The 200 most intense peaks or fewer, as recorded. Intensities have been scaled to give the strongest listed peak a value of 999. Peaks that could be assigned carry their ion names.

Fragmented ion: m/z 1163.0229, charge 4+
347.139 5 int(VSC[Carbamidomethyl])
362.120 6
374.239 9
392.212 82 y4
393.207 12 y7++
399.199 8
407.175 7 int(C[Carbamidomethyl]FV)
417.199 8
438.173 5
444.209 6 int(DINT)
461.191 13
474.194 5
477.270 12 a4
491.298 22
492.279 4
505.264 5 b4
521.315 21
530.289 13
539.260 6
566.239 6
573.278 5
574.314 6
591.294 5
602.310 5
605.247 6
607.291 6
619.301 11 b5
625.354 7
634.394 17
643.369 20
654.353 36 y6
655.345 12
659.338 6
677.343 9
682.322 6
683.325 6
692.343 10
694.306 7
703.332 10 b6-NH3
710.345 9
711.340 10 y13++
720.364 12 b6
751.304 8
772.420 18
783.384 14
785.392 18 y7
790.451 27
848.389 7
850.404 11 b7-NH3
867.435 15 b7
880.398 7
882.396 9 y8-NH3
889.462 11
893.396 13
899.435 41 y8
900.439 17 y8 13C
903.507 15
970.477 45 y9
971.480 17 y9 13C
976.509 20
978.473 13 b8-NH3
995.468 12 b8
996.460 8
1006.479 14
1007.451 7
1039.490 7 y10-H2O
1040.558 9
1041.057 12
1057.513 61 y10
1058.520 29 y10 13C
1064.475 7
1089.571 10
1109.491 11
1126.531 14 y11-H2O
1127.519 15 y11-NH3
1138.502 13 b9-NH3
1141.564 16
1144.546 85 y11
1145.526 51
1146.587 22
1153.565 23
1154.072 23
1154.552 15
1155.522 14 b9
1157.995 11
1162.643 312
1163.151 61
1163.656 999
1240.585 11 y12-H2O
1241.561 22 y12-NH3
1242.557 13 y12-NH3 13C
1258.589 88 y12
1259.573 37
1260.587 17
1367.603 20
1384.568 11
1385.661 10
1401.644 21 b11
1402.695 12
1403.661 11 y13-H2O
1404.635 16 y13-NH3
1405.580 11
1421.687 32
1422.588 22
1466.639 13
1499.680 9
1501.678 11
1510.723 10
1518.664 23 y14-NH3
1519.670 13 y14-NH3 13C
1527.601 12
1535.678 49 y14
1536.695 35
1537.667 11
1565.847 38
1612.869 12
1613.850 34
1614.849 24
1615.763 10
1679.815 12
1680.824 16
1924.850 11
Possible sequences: {"LYDINTFQC[Carbamidomethyl]FVSC[Carbamidomethyl]NPQDQHTDAIC[Carbamidomethyl]SVNYNSSANMYVTGSK": "90%"}
PTMs: carbamidomethylation on C9, carbamidomethylation on C13 and carbamidomethylation on C24
Theoretical neutral mass: 4648.0039 Da
Mass error: +12.6 ppm
Intensity explained: 27%
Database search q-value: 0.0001
Source protein: Cleavage stimulation factor subunit 1 (CSTF1, Q05048)
Residues the ladder does not order: L1-I4, F10-V11, S12-V26, Y35-V36, T37-K40

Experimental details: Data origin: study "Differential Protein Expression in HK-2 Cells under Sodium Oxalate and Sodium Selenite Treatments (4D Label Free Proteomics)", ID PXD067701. Sampled organism(s): Homo sapiens. Sample conditions: strain: HK-2; material: cells. For digestion, trypsin was used. The instrument in this experiment was Q Exactive; ions were fragmented by HCD.